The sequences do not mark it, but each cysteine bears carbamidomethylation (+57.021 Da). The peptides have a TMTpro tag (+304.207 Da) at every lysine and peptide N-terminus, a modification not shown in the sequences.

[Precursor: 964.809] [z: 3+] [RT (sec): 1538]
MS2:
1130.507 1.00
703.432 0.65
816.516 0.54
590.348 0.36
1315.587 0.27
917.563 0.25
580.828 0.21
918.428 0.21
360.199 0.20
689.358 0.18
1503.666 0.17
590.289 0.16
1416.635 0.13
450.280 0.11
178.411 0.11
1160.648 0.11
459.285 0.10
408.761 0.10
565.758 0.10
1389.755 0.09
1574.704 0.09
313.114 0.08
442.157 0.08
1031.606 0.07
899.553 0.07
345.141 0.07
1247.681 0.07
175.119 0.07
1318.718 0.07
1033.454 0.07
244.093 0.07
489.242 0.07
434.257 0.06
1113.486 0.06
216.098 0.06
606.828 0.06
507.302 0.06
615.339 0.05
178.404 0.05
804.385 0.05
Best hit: EGVILTNESAASTGQPDNDVTEGQR [99%]
Mods: only the fixed ones | Calculated mass: 2891.4069 Da | Explained intensity: 85% | Bonds covered: 21 of 24 | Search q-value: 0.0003 | Stretches of unproven order: G2-V3, G14-Q15, G23-Q24
Ion assignments: 175.119 is y1 | 216.098 is TN internal | 244.093 is NE internal | 345.141 is TNE internal | 360.199 is y3 | 434.257 is b1 | 442.157 is PDND internal | 489.242 is y4 | 565.758 is y10^2 | 590.289 is y5 | 590.348 is b3 | 689.358 is y6 | 703.432 is b4 | 804.385 is y7 | 816.516 is b5 | 899.553 is b6-H2O | 917.563 is b6 | 918.428 is y8 | 1031.606 is b7 | 1033.454 is y9 | 1113.486 is y10-NH3 | 1130.507 is y10 | 1160.648 is b8 | 1247.681 is b9 | 1315.587 is y12 | 1318.718 is b10 | 1389.755 is b11 | 1416.635 is y13 | 1503.666 is y14 | 1574.704 is y15

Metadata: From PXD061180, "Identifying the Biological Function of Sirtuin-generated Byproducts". The analysed material came from Homo sapiens. The study asks whether O-acetyl-ADP-ribose, a byproduct of sirtuin deacetylation, and related metabolites bind proteins. HCT116 cell lysates were treated with water or each metabolite, heated over a temperature gradient, and the soluble proteome was quantified in one TMTpro multiplex using a proteome integral solubility (PISA) assay. The runs are basic reversed-phase fractions of that single multiplex. Sample conditions: strain: HCT116; material: cell lysate; extract: soluble fraction after 48-58 °C heat gradient; multiplexed treatments: water control, O-acetyl-ADP-ribose, ADP-ribose, nicotinamide, NAD, AMP (1 mM each). Proteolysis was carried out with trypsin. The fragmentation method was HCD, and the measurements were made on Orbitrap Fusion Lumos.